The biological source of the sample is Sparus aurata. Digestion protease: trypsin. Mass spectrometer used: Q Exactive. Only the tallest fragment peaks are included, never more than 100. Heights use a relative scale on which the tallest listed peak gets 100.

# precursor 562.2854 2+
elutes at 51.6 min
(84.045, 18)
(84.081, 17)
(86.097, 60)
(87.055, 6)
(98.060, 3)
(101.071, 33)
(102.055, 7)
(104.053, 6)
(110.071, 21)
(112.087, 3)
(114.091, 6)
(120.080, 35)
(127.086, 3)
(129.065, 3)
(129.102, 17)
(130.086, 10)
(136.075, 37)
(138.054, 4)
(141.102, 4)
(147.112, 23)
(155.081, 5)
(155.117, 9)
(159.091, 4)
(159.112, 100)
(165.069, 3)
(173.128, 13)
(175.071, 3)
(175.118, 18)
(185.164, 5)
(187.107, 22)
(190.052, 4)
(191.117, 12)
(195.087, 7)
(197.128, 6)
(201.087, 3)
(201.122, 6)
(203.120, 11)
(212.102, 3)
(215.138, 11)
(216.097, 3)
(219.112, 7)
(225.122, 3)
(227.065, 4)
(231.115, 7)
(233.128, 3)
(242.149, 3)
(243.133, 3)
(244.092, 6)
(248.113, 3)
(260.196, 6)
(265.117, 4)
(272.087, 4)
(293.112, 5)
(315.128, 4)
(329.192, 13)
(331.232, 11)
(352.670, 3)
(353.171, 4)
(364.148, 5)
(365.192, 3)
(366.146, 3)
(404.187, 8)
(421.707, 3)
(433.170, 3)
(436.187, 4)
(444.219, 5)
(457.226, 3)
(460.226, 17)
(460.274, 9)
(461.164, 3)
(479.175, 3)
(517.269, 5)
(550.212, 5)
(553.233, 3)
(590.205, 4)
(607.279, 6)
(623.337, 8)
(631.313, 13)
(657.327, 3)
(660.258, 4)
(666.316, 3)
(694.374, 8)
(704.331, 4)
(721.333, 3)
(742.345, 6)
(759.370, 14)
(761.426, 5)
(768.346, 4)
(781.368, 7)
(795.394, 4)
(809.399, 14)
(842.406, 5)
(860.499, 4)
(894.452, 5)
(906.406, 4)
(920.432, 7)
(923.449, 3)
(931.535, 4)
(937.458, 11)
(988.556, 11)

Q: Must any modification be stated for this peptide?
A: No.

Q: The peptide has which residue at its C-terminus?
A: It is lysine (K).

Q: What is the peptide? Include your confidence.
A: SVQDAYEAIK - 0.99

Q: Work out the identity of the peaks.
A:
Imm-E-H2O: 84.045
Imm-K-NH3: 84.081
Imm-L/I: 86.097
Imm-Q: 101.071
Imm-E: 102.055
y1-H2O: 129.102
y1-NH3: 130.086
Imm-Y: 136.075
y1: 147.112
a2: 159.112
b2: 187.107
y2: 260.196
internal QDA: 315.128
y3: 331.232
internal AYE: 364.148
y8-H2O^2: 460.226
y4: 460.274
internal DAYE: 479.175
y5: 623.337
y6: 694.374
y7: 809.399
y8-NH3: 920.432
y8: 937.458

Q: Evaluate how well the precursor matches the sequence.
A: By calculation the m/z is 562.2851, which means an error of +0.5 ppm.

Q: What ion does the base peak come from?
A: You are looking at a2 at m/z 159.112, which corresponds to the first 2 residues (SV), charge 1+, minus CO.

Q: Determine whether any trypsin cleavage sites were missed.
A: None.